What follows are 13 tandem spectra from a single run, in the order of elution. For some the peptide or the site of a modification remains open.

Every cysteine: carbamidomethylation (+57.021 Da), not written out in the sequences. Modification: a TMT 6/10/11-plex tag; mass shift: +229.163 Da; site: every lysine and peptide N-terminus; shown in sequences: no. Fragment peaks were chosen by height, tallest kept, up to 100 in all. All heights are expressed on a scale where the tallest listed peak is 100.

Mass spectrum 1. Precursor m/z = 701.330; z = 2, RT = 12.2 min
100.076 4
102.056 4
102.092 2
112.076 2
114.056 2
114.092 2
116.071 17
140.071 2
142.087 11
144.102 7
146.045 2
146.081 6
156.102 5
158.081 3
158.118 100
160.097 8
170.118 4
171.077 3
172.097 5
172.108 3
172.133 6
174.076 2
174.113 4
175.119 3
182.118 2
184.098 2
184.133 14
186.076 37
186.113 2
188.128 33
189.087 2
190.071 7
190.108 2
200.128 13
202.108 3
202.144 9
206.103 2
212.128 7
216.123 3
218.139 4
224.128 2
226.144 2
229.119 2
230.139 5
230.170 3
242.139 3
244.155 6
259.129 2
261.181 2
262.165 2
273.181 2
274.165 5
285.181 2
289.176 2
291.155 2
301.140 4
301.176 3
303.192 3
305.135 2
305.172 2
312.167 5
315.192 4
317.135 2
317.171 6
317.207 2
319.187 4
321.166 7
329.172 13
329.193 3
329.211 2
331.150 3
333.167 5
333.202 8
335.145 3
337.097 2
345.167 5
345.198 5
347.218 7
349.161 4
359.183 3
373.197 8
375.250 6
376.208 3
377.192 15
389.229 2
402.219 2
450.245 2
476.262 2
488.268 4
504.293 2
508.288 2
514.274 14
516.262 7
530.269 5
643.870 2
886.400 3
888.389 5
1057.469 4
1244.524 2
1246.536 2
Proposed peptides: {"DGNP[Oxidation]GSDGQPGR": 0.35}
Fragment assignments: [(514.274, "y5"), (516.262, "b3"), (312.167, "y3-17"), (345.198, "b1"), (888.389, "b7"), (1057.469, "y11"), (488.268, "a3"), (230.170, "cleaved tag"), (886.400, "y9"), (175.119, "y1"), (329.193, "y3"), (402.219, "b2")]

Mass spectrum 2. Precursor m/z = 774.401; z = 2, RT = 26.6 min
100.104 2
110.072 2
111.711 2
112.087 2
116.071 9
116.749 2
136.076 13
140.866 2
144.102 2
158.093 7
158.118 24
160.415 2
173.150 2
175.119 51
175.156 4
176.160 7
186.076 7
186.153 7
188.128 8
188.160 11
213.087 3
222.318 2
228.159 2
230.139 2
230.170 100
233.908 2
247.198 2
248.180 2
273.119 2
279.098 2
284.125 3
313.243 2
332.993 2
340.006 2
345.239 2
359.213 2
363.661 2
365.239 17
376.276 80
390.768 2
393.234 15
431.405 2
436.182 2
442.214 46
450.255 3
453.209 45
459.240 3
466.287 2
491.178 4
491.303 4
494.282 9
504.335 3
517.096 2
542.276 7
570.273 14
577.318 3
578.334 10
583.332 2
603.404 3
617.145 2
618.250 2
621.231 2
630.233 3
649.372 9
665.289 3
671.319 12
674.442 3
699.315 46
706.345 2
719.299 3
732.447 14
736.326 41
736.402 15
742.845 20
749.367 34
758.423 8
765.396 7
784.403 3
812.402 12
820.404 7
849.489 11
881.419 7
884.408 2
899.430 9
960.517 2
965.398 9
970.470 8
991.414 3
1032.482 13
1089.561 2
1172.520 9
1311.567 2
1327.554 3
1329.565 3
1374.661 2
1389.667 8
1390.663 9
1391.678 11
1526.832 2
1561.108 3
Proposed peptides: {"D[Dehydrated]DQEISASDK": 0.45, "DD[Dehydrated]QEISASDK": 0.45}
From protein: Titin (Ttn, A2ASS6)
Protein positions: 5599-5608
Fragment assignments, taking the likeliest candidate: [(230.170, "cleaved tag"), (376.276, "y1"), (699.315, "b4"), (442.214, "b2"), (736.402, "y5"), (570.273, "b3"), (671.319, "a4"), (812.402, "b5"), (849.489, "y6"), (578.334, "y3"), (1172.520, "b9"), (899.430, "b6"), (649.372, "y4"), (970.470, "b7"), (765.396, "prec-18(2+)"), (542.276, "a3"), (881.419, "b6-18"), (491.303, "y2"), (784.403, "a5"), (1089.561, "y8-17"), (960.517, "y7-18")]

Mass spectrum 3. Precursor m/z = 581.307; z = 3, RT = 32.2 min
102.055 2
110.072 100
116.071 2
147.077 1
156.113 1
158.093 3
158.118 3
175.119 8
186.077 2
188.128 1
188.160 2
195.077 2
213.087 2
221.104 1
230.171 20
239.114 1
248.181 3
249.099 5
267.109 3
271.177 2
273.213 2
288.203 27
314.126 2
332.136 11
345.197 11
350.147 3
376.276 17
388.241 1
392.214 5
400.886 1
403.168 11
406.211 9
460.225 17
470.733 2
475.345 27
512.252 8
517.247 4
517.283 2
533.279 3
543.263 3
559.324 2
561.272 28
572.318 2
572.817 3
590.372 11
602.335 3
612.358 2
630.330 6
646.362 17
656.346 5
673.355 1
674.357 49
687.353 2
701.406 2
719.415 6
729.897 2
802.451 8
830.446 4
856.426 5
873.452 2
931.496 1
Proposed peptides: {"DDTLHET[Dehydrated]EDVK": 0.85}
Mods: dehydration on T7
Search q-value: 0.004
From protein: Cytochrome b-c1 complex subunit 7 (Uqcrb, Q9D855)
Protein positions: 35-45
Residues whose order the peaks leave open: none
Fragment assignments: [(110.072, "imm(H)"), (674.357, "b4"), (561.272, "b3"), (475.345, "y2"), (230.171, "cleaved tag"), (460.225, "b2"), (646.362, "a4"), (376.276, "y1"), (345.197, "b1"), (590.372, "y3"), (332.136, "HET[Dehydrated]-18 internal"), (406.211, "b5(2+)"), (802.451, "y5"), (512.252, "b7(2+)"), (719.415, "y4"), (249.099, "HE-18 internal"), (656.346, "b4-18"), (543.263, "b3-18"), (533.279, "a3"), (350.147, "HET[Dehydrated] internal"), (267.109, "HE internal"), (195.077, "ET[Dehydrated]-18 internal"), (701.406, "y4-18"), (102.055, "imm(E)"), (470.733, "b6(2+)"), (213.087, "ET[Dehydrated] internal"), (239.114, "HE-28 internal"), (931.496, "y6")]

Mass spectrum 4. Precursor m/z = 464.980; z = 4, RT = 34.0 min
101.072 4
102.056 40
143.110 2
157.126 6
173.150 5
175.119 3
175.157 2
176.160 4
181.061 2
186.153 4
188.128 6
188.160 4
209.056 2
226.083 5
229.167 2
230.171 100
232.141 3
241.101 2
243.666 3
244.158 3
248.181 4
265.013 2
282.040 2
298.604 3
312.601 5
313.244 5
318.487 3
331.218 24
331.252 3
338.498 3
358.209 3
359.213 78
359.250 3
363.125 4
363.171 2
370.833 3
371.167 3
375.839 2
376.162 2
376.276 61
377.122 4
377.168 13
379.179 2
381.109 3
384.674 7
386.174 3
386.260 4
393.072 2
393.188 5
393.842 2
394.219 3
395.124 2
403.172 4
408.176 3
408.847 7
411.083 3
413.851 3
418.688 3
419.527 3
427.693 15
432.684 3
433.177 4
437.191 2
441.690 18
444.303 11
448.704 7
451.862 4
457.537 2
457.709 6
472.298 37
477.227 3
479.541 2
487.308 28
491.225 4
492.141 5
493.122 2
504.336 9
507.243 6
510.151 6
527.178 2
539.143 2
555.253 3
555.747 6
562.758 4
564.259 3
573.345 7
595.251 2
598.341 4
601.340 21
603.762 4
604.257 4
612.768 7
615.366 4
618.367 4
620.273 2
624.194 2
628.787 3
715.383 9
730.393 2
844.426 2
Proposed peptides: {"ELENEVENEQK, carrying a calcium ion in place of two protons (+37.947 Da) at an undetermined site": 0.90}
Fragment assignments: [(230.171, "cleaved tag"), (359.213, "b1"), (376.276, "y1"), (102.056, "imm(E)"), (472.298, "b2"), (487.308, "y2-17"), (331.218, "a1"), (601.340, "b3"), (444.303, "a2"), (504.336, "y2"), (715.383, "b4"), (448.704, "y5-18(2+)"), (573.345, "a3"), (457.709, "y5(2+)"), (507.243, "y6(2+)"), (510.151, "NEVE[Cation:Ca] internal"), (615.366, "y3-18"), (101.072, "imm(Q)"), (562.758, "y7-18(2+)"), (411.083, "E[Cation:Ca]NE internal"), (244.158, "y2-17(2+)"), (381.109, "VE[Cation:Ca]N internal"), (359.250, "y1-17"), (628.787, "y8(2+)"), (539.143, "E[Cation:Ca]NEQ internal"), (393.072, "E[Cation:Ca]NE-18 internal"), (620.273, "y8-17(2+)"), (844.426, "b5"), (730.393, "y4-17"), (282.040, "E[Cation:Ca]N internal")]

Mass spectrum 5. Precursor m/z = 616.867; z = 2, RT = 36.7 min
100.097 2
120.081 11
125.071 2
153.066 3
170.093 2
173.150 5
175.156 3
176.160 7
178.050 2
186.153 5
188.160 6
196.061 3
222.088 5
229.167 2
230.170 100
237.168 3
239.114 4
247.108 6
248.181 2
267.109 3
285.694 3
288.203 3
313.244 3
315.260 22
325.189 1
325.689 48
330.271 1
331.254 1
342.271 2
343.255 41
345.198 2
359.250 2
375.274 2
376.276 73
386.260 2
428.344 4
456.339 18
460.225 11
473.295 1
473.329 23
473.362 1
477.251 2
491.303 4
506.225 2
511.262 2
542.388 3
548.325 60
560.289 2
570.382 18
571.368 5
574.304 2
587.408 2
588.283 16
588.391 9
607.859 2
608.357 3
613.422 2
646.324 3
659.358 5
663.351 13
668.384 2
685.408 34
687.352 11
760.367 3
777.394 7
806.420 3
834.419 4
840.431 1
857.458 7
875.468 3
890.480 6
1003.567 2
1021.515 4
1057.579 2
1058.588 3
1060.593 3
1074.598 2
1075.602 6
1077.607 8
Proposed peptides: {"LLNN[Deamidated]GDK": 0.99}
Mods: deamidation on N4
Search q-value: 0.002
From protein: NADH dehydrogenase [ubiquinone] iron-sulfur protein 8, mitochondrial (Ndufs8, Q8K3J1)
Protein positions: 190-196
Residues whose order the peaks leave open: none
Fragment assignments: [(230.170, "cleaved tag"), (376.276, "y1"), (548.325, "y3"), (343.255, "b1"), (685.408, "b4"), (315.260, "a1"), (456.339, "b2"), (570.382, "b3"), (663.351, "y4"), (857.458, "b6"), (777.394, "y5"), (890.480, "y6"), (428.344, "a2"), (491.303, "y2"), (608.357, "prec-17(2+)"), (646.324, "y4-17"), (542.388, "a3"), (760.367, "y5-17"), (668.384, "b4-17"), (359.250, "y1-17"), (607.859, "prec-18(2+)"), (840.431, "b6-17"), (473.295, "y2-18")]

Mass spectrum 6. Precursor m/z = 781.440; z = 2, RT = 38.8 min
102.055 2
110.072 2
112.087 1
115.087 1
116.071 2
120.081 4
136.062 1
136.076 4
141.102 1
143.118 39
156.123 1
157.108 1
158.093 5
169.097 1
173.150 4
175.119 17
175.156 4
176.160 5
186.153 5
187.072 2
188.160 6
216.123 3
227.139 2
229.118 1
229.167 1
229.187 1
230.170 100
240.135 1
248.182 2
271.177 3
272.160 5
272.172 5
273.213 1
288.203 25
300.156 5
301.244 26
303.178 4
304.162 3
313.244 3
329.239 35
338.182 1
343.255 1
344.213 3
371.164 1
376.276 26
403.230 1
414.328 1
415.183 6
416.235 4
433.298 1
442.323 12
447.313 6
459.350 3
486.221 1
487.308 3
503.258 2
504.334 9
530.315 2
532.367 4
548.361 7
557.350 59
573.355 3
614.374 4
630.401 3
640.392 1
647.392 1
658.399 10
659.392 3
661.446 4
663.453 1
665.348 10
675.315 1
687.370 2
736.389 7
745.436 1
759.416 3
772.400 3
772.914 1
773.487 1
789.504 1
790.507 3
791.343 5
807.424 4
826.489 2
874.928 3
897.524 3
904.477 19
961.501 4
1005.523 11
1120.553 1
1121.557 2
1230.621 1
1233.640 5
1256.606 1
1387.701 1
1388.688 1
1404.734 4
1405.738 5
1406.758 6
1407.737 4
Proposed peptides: {"VLDTPAACQ[Deamidated]K": 0.99}
Mods: deamidation on Q9
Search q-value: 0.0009
From protein: Titin (Ttn, A2ASS6)
Protein positions: 29151-29160
Residues whose order the peaks leave open: C8-Q9
Fragment assignments: [(230.170, "cleaved tag"), (557.350, "b3"), (329.239, "b1"), (376.276, "y1"), (301.244, "a1"), (904.477, "y6"), (442.323, "b2"), (1005.523, "y7"), (658.399, "b4"), (665.348, "y3"), (736.389, "y4"), (1233.640, "y9"), (807.424, "y5"), (897.524, "b7"), (630.401, "a4"), (487.308, "y2-18"), (826.489, "b6"), (1121.557, "y8 13C"), (414.328, "a2"), (240.135, "PAA internal"), (1120.553, "y8"), (640.392, "b4-18")]

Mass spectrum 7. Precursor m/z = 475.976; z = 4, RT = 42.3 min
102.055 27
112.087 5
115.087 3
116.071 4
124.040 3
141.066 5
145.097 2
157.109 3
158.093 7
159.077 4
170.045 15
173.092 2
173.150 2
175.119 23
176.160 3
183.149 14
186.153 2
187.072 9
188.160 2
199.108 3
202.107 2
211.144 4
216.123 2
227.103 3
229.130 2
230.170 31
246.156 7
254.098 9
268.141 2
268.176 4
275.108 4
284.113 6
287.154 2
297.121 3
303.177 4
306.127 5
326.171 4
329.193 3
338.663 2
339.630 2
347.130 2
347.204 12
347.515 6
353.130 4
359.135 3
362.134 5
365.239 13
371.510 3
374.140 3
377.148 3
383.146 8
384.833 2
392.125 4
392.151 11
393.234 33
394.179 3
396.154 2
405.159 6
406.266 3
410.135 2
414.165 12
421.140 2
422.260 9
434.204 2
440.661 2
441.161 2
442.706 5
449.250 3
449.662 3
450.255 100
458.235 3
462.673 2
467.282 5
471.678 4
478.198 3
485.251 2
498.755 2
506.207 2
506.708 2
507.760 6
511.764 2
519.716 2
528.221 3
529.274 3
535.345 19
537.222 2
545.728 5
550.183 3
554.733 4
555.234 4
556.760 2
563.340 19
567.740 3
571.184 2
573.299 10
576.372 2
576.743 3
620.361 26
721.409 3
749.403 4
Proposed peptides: {"YGIGEPLDSEPETAR, carrying a calcium ion in place of two protons (+37.947 Da) at an undetermined site": 0.90}
From protein: Titin (Ttn, A2ASS6)
Protein positions: 18086-18100
Fragment assignments: [(450.255, "b2"), (393.234, "b1"), (230.170, "cleaved tag"), (102.055, "imm(E)"), (620.361, "b4"), (175.119, "y1"), (563.340, "b3"), (535.345, "a3"), (183.149, "PL-28 internal"), (365.239, "a1"), (347.204, "y3"), (414.165, "y7(2+)"), (573.299, "y5"), (187.072, "GE internal"), (422.260, "a2"), (158.093, "y1-17"), (246.156, "y2"), (405.159, "y7-18(2+)"), (112.087, "imm(R-17)"), (362.134, "y6-17(2+)"), (749.403, "b5"), (159.077, "GE-28 internal"), (211.144, "PL internal"), (326.171, "PLD internal"), (471.678, "y8(2+)"), (528.221, "y9(2+)"), (721.409, "a5"), (576.743, "y10(2+)"), (227.103, "EP internal"), (567.740, "y10-18(2+)"), (329.193, "y3-18"), (458.235, "y4-18"), (157.109, "y1-18"), (199.108, "EP-28 internal"), (287.154, "y5(2+)"), (462.673, "y8-18(2+)"), (145.097, "TA-28 internal"), (229.130, "y2-17"), (173.092, "TA internal")]

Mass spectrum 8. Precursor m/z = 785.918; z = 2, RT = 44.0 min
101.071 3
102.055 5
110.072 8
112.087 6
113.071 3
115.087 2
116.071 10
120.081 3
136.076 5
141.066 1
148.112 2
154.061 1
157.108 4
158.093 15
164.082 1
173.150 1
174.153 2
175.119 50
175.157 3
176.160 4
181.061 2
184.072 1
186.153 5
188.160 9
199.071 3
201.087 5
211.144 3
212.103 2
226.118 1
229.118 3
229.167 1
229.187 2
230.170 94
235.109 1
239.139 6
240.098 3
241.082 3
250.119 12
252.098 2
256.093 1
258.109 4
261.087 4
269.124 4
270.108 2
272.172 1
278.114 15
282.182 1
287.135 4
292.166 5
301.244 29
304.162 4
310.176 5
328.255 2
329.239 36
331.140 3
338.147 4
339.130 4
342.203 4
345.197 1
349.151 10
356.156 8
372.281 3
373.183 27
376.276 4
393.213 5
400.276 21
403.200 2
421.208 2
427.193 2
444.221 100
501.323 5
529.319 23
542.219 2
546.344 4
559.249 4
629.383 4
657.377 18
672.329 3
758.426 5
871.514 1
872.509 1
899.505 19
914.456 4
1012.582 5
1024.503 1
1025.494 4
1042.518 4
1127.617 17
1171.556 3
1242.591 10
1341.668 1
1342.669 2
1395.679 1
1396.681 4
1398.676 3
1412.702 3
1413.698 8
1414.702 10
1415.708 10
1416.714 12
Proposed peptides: {"VAEQELLDAS[Dehydrated]ER": 0.85}
Mods: dehydration on S10
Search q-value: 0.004
From protein: Myosin-4 (Myh4, Q5SX39)
Protein positions: 1705-1716
Residues whose order the peaks leave open: none
Fragment assignments: [(444.221, "y4"), (230.170, "cleaved tag"), (175.119, "y1"), (329.239, "b1"), (301.244, "a1"), (373.183, "y3"), (529.319, "b3"), (400.276, "b2"), (899.505, "b6"), (657.377, "b4"), (1127.617, "b8"), (158.093, "y1-17"), (1242.591, "y11"), (356.156, "y3-17"), (112.087, "imm(R-17)"), (201.087, "AE internal"), (102.055, "imm(E)"), (1012.582, "b7"), (501.323, "a3"), (393.213, "y7(2+)"), (258.109, "EQ internal"), (304.162, "y2"), (559.249, "y5"), (1042.518, "y9"), (629.383, "a4"), (1025.494, "y9-17"), (914.456, "y8"), (157.108, "y1-18"), (342.203, "LLD internal"), (287.135, "y2-17"), (199.071, "S[Dehydrated]E internal"), (372.281, "a2"), (229.118, "LD internal"), (672.329, "y6"), (1171.556, "y10"), (240.098, "EQ-18 internal"), (113.071, "AS[Dehydrated]-28 internal"), (101.071, "imm(Q)"), (427.193, "y4-17"), (270.108, "AS[Dehydrated]E internal"), (181.061, "S[Dehydrated]E-18 internal"), (542.219, "y5-17"), (252.098, "AS[Dehydrated]E-18 internal"), (256.093, "DAS[Dehydrated] internal"), (141.066, "AS[Dehydrated] internal"), (871.514, "a6"), (1024.503, "y9-18")]

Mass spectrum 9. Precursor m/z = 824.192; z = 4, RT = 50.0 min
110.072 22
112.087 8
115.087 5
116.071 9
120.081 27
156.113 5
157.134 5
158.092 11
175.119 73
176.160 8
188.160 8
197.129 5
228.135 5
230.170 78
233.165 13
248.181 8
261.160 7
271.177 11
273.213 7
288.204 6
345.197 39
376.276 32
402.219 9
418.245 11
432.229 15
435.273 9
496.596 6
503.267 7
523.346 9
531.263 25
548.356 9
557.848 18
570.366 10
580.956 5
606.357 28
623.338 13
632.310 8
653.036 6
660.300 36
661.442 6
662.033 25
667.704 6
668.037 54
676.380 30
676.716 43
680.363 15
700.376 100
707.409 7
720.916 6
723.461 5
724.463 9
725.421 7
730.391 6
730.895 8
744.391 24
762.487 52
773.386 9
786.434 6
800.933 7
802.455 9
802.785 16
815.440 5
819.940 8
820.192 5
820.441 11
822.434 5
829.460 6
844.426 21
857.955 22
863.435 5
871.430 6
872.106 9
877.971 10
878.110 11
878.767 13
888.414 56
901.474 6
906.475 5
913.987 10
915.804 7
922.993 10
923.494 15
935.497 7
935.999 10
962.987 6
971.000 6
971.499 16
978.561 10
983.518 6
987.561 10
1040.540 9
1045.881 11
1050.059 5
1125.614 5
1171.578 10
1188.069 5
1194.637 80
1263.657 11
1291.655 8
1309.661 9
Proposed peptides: {"DGEEIDKNQINIRN[Deamidated]SETDTIIFIR picked at isotope +1": 0.90}
Mods: deamidation on N14
From protein: Myosin-binding protein C, slow-type (Mybpc1, A0A571BEN1)
Protein positions: 845-868
Residues whose order the peaks leave open: I12-R13, S15-E16, T17-D18
Fragment assignments: [(700.376, "b14(3+)"), (1194.637, "y10"), (230.170, "cleaved tag"), (175.119, "y1"), (888.414, "b6"), (762.487, "y6"), (345.197, "b1"), (660.300, "b4"), (120.081, "imm(F)"), (531.263, "b3"), (662.033, "b13(3+)"), (744.391, "b9(2+)"), (857.955, "b11(2+)"), (844.426, "b18(3+)"), (802.785, "y18(3+) 13C"), (680.363, "b8(2+)"), (623.338, "b7(2+)"), (233.165, "IF-28 internal"), (271.177, "y2-17"), (158.092, "y1-17"), (878.110, "b19(3+)"), (418.245, "y3-17"), (978.561, "y8"), (548.356, "y4"), (773.386, "b5"), (435.273, "y3"), (402.219, "b2"), (802.455, "y18(3+)"), (1309.661, "y11"), (632.310, "a4"), (1291.655, "y11-18"), (112.087, "imm(R-17)"), (503.267, "a3"), (915.804, "b20(3+)"), (800.933, "b10(2+)"), (261.160, "IF internal"), (288.204, "y2"), (661.442, "y5"), (983.518, "y23(3+)"), (1050.059, "b14(2+)"), (228.135, "IN internal")]

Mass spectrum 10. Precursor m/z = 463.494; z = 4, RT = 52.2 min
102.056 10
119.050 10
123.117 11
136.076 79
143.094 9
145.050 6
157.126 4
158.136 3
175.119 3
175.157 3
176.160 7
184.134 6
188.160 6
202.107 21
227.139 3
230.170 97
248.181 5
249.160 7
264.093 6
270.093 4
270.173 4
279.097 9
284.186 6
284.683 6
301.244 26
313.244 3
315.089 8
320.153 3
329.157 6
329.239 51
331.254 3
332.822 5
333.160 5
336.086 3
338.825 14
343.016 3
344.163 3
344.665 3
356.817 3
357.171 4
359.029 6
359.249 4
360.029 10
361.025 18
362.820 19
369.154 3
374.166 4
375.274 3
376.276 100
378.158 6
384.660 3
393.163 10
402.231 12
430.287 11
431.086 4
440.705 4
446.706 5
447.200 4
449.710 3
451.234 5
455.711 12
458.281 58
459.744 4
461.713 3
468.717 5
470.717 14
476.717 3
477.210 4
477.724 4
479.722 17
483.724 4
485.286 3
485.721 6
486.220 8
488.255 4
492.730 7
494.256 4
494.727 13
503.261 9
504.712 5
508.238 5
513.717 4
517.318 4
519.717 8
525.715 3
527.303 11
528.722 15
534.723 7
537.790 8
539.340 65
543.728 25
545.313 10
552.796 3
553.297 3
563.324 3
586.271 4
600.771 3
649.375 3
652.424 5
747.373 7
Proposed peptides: {"VESSDVSDLLYK with a calcium ion in place of two protons (+37.947 Da); the site is not settled": 0.90}
From protein: Proteasome subunit beta type-8 (Psmb8, P28063)
Protein positions: 259-270
Fragment assignments: [(376.276, "y1"), (230.170, "cleaved tag"), (136.076, "imm(Y)"), (539.340, "y2"), (458.281, "b2"), (329.239, "b1"), (301.244, "a1"), (527.303, "b3-18"), (430.287, "a2"), (102.056, "imm(E)"), (545.313, "b3"), (503.261, "y6(2+)"), (747.373, "b5"), (451.234, "y5-17(2+)"), (652.424, "y3"), (270.173, "y2(2+)"), (494.256, "y6-18(2+)"), (517.318, "a3"), (359.249, "y1-17"), (459.744, "y5(2+)"), (553.297, "y7(2+) 13C"), (552.796, "y7(2+)")]

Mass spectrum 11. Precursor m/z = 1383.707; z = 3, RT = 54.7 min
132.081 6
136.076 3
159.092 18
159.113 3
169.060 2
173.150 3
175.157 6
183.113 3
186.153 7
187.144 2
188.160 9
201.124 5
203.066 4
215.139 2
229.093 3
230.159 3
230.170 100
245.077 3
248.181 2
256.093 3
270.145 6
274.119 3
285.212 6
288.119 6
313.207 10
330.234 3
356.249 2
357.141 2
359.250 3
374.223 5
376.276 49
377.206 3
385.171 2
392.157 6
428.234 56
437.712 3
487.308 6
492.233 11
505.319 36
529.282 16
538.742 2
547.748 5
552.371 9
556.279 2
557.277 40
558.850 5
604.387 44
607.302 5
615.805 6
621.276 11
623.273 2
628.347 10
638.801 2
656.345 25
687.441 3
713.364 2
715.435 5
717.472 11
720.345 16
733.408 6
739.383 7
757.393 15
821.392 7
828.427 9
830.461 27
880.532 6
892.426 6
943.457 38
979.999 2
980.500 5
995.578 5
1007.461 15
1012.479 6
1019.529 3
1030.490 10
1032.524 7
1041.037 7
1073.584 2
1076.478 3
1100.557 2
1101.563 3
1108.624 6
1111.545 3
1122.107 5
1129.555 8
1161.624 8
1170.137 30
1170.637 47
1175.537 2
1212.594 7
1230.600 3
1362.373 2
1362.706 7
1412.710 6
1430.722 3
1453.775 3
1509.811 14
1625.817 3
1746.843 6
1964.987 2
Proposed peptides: {"M[Oxidation]DEVTADSVTLSWEPPKYDGGSSINNYIVEK picked at isotope +1": 0.85, "M[Oxidation]DEVTADSVTLSWEPPKYDGGSSINN[Deamidated]YIVEK": 0.10}
Mods: oxidation on M1
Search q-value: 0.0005
From protein: Titin (Ttn, A2ASS6)
Protein positions: 24039-24069
Residues whose order the peaks leave open: S8-E14, P15-D19, G20-I24
Fragment assignments, taking the likeliest candidate: [(230.170, "cleaved tag"), (428.234, "b2-64"), (376.276, "y1"), (1170.637, "y17(2+) 13C"), (604.387, "y3"), (557.277, "b3-64"), (943.457, "b7-64"), (505.319, "y2"), (1170.137, "y17(2+)"), (830.461, "PPKYD internal"), (656.345, "b4-64"), (159.092, "imm(W)"), (720.345, "b4"), (757.393, "b5-64"), (1007.461, "b7"), (1509.811, "y12"), (717.472, "y4"), (621.276, "b3"), (492.233, "b2"), (1030.490, "b8-64"), (828.427, "b6-64"), (552.371, "PPK internal"), (1161.624, "y17-17(2+)"), (1129.555, "b9-64"), (1362.706, "y20-17(2+)"), (821.392, "b5"), (392.157, "NNY internal"), (892.426, "b6"), (733.408, "PKYD internal"), (880.532, "y5"), (487.308, "y2-18"), (1108.624, "y7"), (288.119, "TAD internal"), (715.435, "PPKY internal"), (1230.600, "b10-64"), (136.076, "imm(Y)"), (359.250, "y1-17"), (377.206, "b1"), (1076.478, "b8-18"), (1430.722, "b12-64"), (1175.537, "b9-18")]

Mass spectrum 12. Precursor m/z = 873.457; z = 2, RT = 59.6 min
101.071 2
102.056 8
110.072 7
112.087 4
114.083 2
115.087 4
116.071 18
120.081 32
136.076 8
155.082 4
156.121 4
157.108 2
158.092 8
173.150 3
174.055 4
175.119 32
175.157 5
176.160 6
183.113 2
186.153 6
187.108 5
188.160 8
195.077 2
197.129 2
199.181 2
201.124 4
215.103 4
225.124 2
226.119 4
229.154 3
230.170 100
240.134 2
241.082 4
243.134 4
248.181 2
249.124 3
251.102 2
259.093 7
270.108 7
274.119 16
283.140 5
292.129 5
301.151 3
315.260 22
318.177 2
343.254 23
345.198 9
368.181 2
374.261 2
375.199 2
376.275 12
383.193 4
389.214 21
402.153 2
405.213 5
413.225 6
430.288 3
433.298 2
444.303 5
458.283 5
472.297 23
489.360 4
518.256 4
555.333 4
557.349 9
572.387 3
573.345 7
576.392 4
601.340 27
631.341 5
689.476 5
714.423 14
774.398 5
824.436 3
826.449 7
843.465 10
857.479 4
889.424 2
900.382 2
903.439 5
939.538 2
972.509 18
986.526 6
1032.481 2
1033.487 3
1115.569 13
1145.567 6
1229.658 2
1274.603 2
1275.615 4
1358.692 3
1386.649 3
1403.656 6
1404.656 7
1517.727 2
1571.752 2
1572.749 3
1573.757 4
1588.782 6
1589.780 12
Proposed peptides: {"IEELEEE[Methyl]IEAE[Methyl]R": 0.45, "IEELEEE[Methyl]LEAE[Methyl]R": 0.45}
Fragment assignments, taking the likeliest candidate: [(230.170, "cleaved tag"), (175.119, "y1"), (601.340, "b3"), (472.297, "b2"), (343.254, "b1"), (315.260, "a1"), (389.214, "y3"), (972.509, "b6"), (714.423, "b4"), (1115.569, "b7"), (843.465, "b5"), (102.056, "imm(E)"), (158.092, "y1-17"), (573.345, "a3"), (1404.656, "y11 13C"), (1145.567, "y9"), (1403.656, "y11"), (444.303, "a2"), (774.398, "y6"), (903.439, "y7"), (631.341, "y5"), (518.256, "y4"), (112.087, "imm(R-17)"), (301.151, "y2-17"), (1274.603, "y10"), (1032.481, "y8"), (318.177, "y2"), (157.108, "y1-18"), (402.153, "EEE[Methyl] internal")]

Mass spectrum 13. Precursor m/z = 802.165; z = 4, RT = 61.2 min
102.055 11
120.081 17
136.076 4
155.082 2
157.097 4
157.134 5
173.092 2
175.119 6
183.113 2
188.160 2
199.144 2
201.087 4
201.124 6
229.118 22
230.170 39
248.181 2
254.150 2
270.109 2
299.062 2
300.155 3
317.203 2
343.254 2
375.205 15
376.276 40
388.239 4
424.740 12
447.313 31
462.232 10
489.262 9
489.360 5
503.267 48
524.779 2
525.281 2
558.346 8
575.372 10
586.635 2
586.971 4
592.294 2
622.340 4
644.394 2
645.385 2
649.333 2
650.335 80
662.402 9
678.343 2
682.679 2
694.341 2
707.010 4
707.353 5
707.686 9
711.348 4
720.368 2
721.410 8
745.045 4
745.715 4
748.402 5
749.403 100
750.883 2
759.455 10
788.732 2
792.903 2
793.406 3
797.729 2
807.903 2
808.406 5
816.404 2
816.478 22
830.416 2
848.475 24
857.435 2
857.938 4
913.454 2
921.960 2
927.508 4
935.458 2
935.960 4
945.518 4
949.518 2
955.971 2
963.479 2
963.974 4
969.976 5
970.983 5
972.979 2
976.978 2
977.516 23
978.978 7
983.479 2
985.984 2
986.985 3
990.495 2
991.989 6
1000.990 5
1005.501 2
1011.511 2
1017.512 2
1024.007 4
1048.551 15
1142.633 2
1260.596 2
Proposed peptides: {"SADFVVEAIGTEVGTLGFSIEGPSQAK and a calcium ion in place of two protons (+37.947 Da), position not fixed by the fragments": 0.90}
From protein: Filamin-C (Flnc, Q8VHX6)
Protein positions: 590-616
Fragment assignments: [(749.403, "b5"), (650.335, "b4"), (503.267, "b3"), (376.276, "y1"), (230.170, "cleaved tag"), (447.313, "y2"), (848.475, "b6"), (977.516, "b7"), (816.478, "y6"), (229.118, "VE internal"), (120.081, "imm(F)"), (1048.551, "b8"), (102.055, "imm(E)"), (575.372, "y3"), (759.455, "y5"), (662.402, "y4"), (721.410, "a5"), (558.346, "y3-17"), (201.124, "SI internal"), (201.087, "EA internal"), (622.340, "a4"), (935.960, "y16-17(2+) 13C"), (388.239, "b2"), (157.097, "VG internal"), (300.155, "VEA internal"), (317.203, "b1"), (155.082, "GP internal"), (935.458, "y16-17(2+)"), (985.984, "y17-17(2+)"), (694.341, "y11(2+)"), (592.294, "y9(2+)"), (173.092, "EA-28 internal"), (183.113, "SI-18 internal"), (949.518, "a7"), (750.883, "y12(2+)"), (644.394, "y4-18"), (199.144, "VV internal")]

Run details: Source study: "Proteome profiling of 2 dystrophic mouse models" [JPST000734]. The sample was sourced from Mus musculus. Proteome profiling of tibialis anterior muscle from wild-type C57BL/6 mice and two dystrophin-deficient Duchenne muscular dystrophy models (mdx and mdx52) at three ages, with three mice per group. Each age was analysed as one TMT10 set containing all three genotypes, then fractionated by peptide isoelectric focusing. Conditions of this sample: strain: C57BL/6 background; material: tibialis anterior muscle; health: mixed: healthy and Duchenne muscular dystrophy models; multiplexed genotypes: wild type, mdx, mdx52 (3 mice each); fraction: IEF fraction 17. Proteins were subjected to digestion with trypsin. MS instrument: Q Exactive | fragmentation: HCD.